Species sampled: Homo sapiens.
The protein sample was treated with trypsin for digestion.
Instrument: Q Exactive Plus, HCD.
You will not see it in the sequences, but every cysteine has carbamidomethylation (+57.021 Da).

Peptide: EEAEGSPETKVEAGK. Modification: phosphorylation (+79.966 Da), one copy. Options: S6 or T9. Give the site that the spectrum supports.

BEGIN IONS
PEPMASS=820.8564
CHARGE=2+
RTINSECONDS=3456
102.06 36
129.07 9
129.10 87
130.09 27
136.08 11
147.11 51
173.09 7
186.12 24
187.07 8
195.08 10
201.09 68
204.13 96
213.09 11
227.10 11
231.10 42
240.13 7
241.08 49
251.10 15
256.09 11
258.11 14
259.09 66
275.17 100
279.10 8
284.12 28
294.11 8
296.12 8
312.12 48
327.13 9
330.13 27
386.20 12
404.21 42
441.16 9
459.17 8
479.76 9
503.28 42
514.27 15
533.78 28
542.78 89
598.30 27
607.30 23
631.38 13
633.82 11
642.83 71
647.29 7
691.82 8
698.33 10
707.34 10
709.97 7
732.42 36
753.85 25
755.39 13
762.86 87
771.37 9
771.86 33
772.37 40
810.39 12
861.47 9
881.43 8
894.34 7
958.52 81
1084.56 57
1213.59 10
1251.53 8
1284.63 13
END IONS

The modification lies on S6, hence EEAEGS(ph)PETKVEAGK. The ion evidence from y9(2+) at 479.76, y7 at 732.42 and y9 at 958.52 matches a modified S6 and not a modification on T9.

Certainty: firm, 99%
Matched peaks: {"275.17": "y3", "204.13": "y2", "542.78": "y11-H3PO4(2+)", "129.10": "y1-H2O", "958.52": "y9", "642.83": "y13-H3PO4(2+)", "201.09": "internal EA", "259.09": "b2", "1084.56": "y11-H3PO4", "147.11": "y1", "241.08": "b2-H2O", "312.12": "b3-H2O", "404.21": "y4", "503.28": "y5", "231.10": "a2", "772.37": "prec-H3PO4(2+) iso1", "732.42": "y7", "102.06": "a1", "771.86": "prec-H3PO4(2+)", "130.09": "y1-NH3", "330.13": "b3", "186.12": "y2-H2O", "607.30": "y12-H3PO4(2+)", "514.27": "y10-H3PO4(2+)", "258.11": "internal AEG", "1284.63": "y13-H3PO4", "631.38": "y6", "386.20": "y4-H2O", "227.10": "internal PE", "707.34": "y14-H3PO4(2+)", "479.76": "y9(2+)", "129.07": "internal AG", "441.16": "b4-H2O", "861.47": "y8", "691.82": "y13(2+)", "459.17": "b4", "187.07": "internal EG", "647.29": "y12-H2O(2+)", "173.09": "internal EA-CO"}